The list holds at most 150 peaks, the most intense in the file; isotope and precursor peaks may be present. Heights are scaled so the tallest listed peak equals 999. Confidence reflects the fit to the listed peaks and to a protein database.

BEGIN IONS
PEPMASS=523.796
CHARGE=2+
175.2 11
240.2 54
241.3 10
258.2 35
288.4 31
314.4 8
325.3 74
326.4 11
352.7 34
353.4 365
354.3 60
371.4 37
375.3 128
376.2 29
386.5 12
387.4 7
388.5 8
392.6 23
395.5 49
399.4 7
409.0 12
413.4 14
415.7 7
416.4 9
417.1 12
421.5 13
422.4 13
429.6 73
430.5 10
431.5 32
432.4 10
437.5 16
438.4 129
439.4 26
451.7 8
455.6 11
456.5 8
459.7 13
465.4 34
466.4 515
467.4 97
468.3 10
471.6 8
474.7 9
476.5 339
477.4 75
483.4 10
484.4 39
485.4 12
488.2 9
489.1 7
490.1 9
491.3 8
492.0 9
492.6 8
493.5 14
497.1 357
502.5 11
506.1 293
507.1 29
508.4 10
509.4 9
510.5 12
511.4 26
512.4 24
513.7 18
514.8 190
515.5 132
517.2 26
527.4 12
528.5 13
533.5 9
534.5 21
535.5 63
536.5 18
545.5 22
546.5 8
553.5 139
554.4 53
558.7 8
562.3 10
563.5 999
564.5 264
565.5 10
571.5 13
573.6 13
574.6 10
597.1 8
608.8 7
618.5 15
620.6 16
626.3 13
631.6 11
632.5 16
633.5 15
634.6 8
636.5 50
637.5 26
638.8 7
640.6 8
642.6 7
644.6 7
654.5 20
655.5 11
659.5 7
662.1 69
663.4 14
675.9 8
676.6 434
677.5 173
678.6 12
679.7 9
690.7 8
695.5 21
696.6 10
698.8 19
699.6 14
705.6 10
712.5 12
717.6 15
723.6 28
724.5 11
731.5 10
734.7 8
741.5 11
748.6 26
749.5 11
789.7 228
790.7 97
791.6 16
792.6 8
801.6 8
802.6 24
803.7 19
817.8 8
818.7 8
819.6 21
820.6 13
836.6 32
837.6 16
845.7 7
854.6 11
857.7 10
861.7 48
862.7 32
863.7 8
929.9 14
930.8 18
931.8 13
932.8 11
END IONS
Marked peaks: 288.4 y2, 375.3 y3, 476.5 y4, 563.5 y5, 676.6 y6, 789.7 y7, 395.5 y7 2+, 258.2 b2, 371.4 b3, 484.4 b4, 545.5 y5-H2O, 240.2 b2-H2O, 353.4 b3-H2O, 466.4 b4-H2O, 553.5 b5-H2O, 514.8 parent-H2O 2+, 376.2 y3 isotope, 477.4 y4 isotope, 485.4 b4 isotope, 546.5 y5-H2O isotope, 564.5 y5 isotope, 677.5 y6 isotope, 790.7 y7 isotope
Suggested sequence: EQILSTSLR (almost certain)
Modifications: none | Theoretical neutral mass: 1045.5768 Da

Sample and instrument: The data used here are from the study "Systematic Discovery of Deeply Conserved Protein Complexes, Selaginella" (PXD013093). Source organism: Selaginella moellendorffii. Recorded for this sample: run type: fraction series; material: green tissue; extract: native protein extract, size exclusion chromatography; fraction: SEC fraction 23. Protein cleavage by trypsin. Measured on Orbitrap Fusion Lumos. Fragment m/z values are accurate only to about 0.5.